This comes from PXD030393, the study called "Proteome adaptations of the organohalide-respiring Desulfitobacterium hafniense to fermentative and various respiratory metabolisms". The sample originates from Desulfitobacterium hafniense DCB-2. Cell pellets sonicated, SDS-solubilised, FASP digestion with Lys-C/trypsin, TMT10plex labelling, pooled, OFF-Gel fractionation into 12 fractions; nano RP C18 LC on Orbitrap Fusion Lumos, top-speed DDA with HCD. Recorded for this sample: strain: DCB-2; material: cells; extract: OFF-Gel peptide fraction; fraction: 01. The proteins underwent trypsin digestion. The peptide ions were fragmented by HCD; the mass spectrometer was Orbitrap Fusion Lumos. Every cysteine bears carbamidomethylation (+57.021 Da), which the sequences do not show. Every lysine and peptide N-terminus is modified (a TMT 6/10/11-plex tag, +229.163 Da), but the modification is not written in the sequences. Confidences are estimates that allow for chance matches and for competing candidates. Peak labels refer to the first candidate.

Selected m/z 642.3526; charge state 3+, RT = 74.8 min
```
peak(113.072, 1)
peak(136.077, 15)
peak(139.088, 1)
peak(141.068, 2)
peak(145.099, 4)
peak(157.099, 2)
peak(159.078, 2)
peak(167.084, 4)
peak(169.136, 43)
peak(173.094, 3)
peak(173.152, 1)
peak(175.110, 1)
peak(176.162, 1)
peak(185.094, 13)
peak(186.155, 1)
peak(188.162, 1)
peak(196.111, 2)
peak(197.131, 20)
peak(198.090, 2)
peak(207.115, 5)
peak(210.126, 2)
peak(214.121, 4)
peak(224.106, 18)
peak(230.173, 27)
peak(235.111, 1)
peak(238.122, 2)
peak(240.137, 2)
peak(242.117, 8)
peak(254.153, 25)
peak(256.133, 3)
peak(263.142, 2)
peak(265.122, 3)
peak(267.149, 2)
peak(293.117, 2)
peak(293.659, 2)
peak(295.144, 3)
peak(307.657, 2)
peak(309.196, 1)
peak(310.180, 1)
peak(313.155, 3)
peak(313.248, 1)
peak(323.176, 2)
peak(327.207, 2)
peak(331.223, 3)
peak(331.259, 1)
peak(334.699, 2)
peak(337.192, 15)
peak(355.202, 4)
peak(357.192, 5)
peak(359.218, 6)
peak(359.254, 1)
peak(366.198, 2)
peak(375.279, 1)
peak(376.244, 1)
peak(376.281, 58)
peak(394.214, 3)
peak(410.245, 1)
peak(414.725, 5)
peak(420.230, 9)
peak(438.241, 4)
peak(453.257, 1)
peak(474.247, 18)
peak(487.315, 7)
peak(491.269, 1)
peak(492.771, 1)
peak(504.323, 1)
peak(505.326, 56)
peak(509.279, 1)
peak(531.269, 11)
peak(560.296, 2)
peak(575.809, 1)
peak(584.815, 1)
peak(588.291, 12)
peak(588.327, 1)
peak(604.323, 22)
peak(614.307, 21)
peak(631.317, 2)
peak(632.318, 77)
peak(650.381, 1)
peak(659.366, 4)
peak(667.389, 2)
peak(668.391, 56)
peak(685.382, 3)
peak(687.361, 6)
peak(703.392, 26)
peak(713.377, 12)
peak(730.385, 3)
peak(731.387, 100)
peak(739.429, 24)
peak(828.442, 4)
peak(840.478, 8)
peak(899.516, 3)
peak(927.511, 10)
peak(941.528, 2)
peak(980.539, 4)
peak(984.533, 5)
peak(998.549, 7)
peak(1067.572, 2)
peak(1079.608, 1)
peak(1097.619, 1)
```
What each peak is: 376.281 = y1, 505.326 = y2, 668.391 = y3, 334.699 = y3^2+, 739.429 = y4, 840.478 = y5, 941.528 = y6, 998.549 = y7, 1097.619 = y8, 359.218 = b1, 474.247 = b2, 531.269 = b3, 632.318 = b4, 731.387 = b5, 828.442 = b6, 927.511 = b7, 984.533 = b8, 359.254 = y1-17, 487.315 = y2-18, 650.381 = y3-18, 980.539 = y7-18, 491.269 = y7-17^2+, 1079.608 = y8-18, 614.307 = b4-18, 713.377 = b5-18, 1067.572 = b9-18, 331.223 = a1, 604.323 = a4, 703.392 = a5, 899.516 = a7, 141.068 = GT-18 internal, 145.099 = TA-28 internal, 157.099 = VG internal, 159.078 = GT internal, 169.136 = VP-28 internal, 173.094 = TA internal, 197.131 = VP internal, 207.115 = AY-28 internal, 235.111 = AY internal, 254.153 = PVG internal, 265.122 = YE-28 internal, 293.117 = YE internal, 355.202 = GTVP internal, 136.077 = imm Y, 230.173 = intact tag
Call: EDGTVPVGTTAYEK [confident]
Precursor error: +8.5 ppm | Share of listed intensity explained: 80% | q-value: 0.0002 | Species: Desulfitobacterium hafniense